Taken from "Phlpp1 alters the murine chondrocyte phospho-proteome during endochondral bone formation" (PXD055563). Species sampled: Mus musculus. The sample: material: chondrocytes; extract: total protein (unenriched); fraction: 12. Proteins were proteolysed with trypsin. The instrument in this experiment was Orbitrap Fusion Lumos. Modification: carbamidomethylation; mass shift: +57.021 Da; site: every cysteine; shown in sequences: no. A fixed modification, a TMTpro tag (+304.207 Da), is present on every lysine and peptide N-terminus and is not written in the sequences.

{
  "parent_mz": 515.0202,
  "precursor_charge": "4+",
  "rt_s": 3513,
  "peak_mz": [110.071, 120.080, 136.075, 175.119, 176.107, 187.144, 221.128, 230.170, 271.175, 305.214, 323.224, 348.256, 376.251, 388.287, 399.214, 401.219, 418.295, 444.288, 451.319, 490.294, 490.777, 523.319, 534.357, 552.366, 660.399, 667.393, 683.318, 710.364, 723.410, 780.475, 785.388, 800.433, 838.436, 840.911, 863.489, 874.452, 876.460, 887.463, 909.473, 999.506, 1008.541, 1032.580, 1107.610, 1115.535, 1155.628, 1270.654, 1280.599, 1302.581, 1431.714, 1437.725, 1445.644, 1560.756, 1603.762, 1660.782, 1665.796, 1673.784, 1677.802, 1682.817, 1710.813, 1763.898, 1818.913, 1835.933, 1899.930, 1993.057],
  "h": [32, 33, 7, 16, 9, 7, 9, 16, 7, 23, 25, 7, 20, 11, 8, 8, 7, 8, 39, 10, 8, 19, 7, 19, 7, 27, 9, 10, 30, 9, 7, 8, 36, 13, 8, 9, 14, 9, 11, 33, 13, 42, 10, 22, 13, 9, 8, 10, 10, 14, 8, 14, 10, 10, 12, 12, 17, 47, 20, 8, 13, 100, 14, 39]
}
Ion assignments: 120.080 [Imm-F] | 305.214 [cleaved tag] | 451.319 [y1] | 534.357 [y2-CH4SO] | 723.410 [b3] | 838.436 [b4] | 909.473 [b5] | 1008.541 [b6] | 1107.610 [b7] | 1155.628 [y8-CH4SO] | 1270.654 [y9-CH4SO]
Possible identities:
1. RFDDAVVQSDM(ox)K + a sodium ion in place of a proton (+21.982 Da) (site open) [0.90]
From protein: Heat shock cognate 71 kDa protein (Hspa8, P63017)
Measured neutral mass: 2056.052 Da